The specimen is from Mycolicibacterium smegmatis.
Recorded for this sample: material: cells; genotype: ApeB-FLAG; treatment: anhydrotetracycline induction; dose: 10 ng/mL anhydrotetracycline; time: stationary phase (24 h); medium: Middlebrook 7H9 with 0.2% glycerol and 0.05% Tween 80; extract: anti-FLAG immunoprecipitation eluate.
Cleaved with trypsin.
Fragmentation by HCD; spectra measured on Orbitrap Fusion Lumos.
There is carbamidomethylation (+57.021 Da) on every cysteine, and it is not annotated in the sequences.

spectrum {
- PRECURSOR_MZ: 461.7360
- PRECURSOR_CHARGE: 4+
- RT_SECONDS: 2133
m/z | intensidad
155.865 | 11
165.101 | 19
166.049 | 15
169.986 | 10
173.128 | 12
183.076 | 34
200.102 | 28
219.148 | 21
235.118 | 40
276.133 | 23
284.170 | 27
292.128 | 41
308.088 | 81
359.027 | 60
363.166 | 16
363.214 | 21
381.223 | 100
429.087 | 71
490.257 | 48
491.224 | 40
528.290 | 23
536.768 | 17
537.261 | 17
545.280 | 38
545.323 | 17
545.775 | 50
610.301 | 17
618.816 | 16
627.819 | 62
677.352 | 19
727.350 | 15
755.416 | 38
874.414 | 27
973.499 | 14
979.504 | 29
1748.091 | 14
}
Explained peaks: 183.076: b2-NH3; 200.102: b2; 235.118: int. PH; 276.133: int. FQ; 284.170: y2; 292.128: int. SGF; 363.166: int. FQS; 363.214: y3-H2O; 381.223: y3; 490.257: y8²⁺; 491.224: b5; 528.290: y4; 545.280: y9-H2O²⁺; 545.775: y9-NH3²⁺; 618.816: y10-H2O²⁺; 627.819: y10²⁺; 677.352: y11²⁺; 755.416: y6; 979.504: y8
First choice: AQSGFVFQSHNLFPHK - secure, 99%
Modified residues: none | Chemical formula: C86H122N24O22 | Precursor mass error: -0.9 ppm | Matched intensity: 61% | Cleavages seen: 8 of 15 | From protein: ABC transporter, ATP-binding protein (MSMEG_6309, A0R5T8) | Residues: 91-106 | Taxon: Mycolicibacterium smegmatis | Observed mass: 1842.915 Da | Residues whose order the peaks leave open: A1-Q2, S3-F5, F7-Q8, S9-H10, N11-L12, H15-K16